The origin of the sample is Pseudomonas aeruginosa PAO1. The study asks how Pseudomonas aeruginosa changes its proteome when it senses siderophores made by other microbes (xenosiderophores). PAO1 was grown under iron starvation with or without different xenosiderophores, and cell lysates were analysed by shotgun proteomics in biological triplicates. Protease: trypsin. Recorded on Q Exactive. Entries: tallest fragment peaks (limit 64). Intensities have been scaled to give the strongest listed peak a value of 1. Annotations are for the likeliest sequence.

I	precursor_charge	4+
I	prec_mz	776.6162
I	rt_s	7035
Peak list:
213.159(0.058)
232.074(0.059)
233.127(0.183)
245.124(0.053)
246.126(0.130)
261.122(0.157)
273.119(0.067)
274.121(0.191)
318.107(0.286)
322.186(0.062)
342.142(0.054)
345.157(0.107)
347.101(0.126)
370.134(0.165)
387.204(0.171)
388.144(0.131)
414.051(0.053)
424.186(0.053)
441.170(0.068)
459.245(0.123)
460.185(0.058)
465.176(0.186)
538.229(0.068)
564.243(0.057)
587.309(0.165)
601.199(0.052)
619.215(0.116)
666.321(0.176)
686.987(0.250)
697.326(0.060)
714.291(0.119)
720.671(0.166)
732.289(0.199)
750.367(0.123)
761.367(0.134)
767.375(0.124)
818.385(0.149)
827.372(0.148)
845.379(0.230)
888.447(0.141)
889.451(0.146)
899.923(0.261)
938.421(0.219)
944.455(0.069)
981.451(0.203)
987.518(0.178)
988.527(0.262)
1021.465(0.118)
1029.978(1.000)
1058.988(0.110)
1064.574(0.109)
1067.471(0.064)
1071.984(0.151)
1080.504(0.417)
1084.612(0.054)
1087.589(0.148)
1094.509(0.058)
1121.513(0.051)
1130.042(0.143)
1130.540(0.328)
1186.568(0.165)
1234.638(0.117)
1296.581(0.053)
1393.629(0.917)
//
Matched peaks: y2 +FR at 322.19, y3 +H at 459.25, y4 +Q at 587.31, y5 +Y at 750.37, y7 +GM at 938.42, y8 +E at 1067.47, y10 +TQ at 1296.58, y11 +P at 1393.63, y11(2+) at 697.33, y12(2+) +K at 761.37, y13(2+) +N at 818.39, y14(2+) +Y at 899.92, y15(2+) +Y at 981.45, y16(2+) +P at 1029.98, y16(3+) at 686.99, y17(2+) +T at 1080.50, y17(3+) at 720.67, y18(2+) +V at 1130.04, y19(2+) +L at 1186.57, b4 at 273.12, b5 +D at 388.14, b7 +AC(cam) at 619.22, b8 +L at 732.29, b9 +L at 845.38, b10 +V at 944.46, y16-NH3(2+) at 1021.47, y17-NH3(2+) at 1071.98, y18-NH3(2+) at 1121.51, b5-H2O at 370.13, b6-H2O at 441.17, b7-H2O at 601.20, b8-H2O at 714.29, b9-H2O at 827.37, a4 at 245.12, internal LV at 213.16, internal AC(cam) at 232.07, internal PY-CO at 233.13, internal C(cam)L-CO at 246.13, internal PY at 261.12, internal C(cam)L at 274.12, internal AC(cam)L at 345.16, internal DAC(cam) at 347.10, internal C(cam)LL at 387.20, internal PYY at 424.19, internal DAC(cam)L at 460.19, internal PYYN at 538.23, internal PYYNK at 666.32, y18(2+) iso1 at 1130.54
First choice: SGGADAC(cam)LLVTPYYNKPTQEGMYQHFR [very high]
Modified residues: carbamidomethylation on C7
Elemental formula: C137H203N37O42S2
Calculated mass: 3102.4328 Da
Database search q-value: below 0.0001
From protein: 4-hydroxy-tetrahydrodipicolinate synthase (dapA, Q9I4W3)
Residues: 94-120
Organism: Pseudomonas aeruginosa
Neutral mass: 3102.436 Da